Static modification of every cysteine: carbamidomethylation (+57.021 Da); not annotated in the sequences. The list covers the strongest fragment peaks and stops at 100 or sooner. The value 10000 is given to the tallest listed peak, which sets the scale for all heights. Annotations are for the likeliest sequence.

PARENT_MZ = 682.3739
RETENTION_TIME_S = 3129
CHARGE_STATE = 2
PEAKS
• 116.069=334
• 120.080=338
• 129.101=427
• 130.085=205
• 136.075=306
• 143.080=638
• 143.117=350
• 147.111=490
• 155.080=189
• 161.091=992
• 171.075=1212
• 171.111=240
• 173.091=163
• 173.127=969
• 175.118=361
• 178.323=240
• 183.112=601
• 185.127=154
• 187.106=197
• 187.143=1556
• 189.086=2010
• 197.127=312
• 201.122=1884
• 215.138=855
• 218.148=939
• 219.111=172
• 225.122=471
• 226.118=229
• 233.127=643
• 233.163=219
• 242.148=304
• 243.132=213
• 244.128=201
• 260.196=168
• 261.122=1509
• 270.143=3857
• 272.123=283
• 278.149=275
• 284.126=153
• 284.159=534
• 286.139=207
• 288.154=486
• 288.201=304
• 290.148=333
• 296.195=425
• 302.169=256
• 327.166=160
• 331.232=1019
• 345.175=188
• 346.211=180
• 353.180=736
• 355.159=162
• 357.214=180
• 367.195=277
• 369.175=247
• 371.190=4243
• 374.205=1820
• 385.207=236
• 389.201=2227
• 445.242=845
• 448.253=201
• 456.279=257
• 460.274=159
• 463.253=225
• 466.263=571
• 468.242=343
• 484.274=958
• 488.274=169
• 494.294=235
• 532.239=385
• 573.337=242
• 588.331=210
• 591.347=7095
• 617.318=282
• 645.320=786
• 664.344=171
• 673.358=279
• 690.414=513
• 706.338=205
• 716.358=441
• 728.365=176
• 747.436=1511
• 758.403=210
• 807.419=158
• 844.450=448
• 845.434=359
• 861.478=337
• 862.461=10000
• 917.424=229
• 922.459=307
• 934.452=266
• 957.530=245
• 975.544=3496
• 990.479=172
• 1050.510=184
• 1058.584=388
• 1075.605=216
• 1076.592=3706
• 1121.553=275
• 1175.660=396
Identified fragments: y(1) at 147.11 | y(2) at 218.15 | y(3) at 331.23 | y(4) at 494.29 | y(5) at 591.35 | y(6) at 690.41 | y(7) at 747.44 | y(8) at 862.46 | y(9) at 975.54 | y(9)++ at 488.27 | y(10) at 1076.59 | y(11) at 1175.66 | y(11)++ at 588.33 | b(2) at 189.09 | b(3) at 288.15 | b(4) at 389.20 | y(1)-H2O at 129.10 | y(1)-NH3 at 130.09 | y(2)-NH3 at 201.12 | y(8)-NH3 at 845.43 | y(10)-H2O at 1058.58 | b(2)-H2O at 171.08 | b(3)-H2O at 270.14 | b(4)-H2O at 371.19 | b(5)-H2O at 484.27 | a(2) at 161.09 | int(LA) at 185.13 | int(TI-CO) at 187.14 | int(VP) at 197.13 | int(TI) at 215.14 | int(PY-CO) at 233.13 | int(PY) at 261.12 | int(N[+0.9840]GV) at 272.12 | int(TVT-H2O) at 284.16 | int(IN[+0.9840]G) at 286.14 | int(TVT) at 302.17 | int(N[+0.9840]GVP) at 369.18 | int(PYL) at 374.21 | int(IN[+0.9840]GV) at 385.21 | int(PYLA) at 445.24 | immonium Y at 136.08
Peptide matches: {"STVTIN[+0.9840]GVPYLAK": "99%"}
Precursor mass error: -4.6 ppm
Share of listed intensity explained: 77%
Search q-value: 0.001

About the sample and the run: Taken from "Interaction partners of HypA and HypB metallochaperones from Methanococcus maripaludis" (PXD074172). In terms of species, the sample is from Methanococcus maripaludis. Conditions of this sample: material: Strep-Tactin affinity-purified protein complexes. Digestion of the proteins employed trypsin. Measured on Orbitrap Fusion Lumos.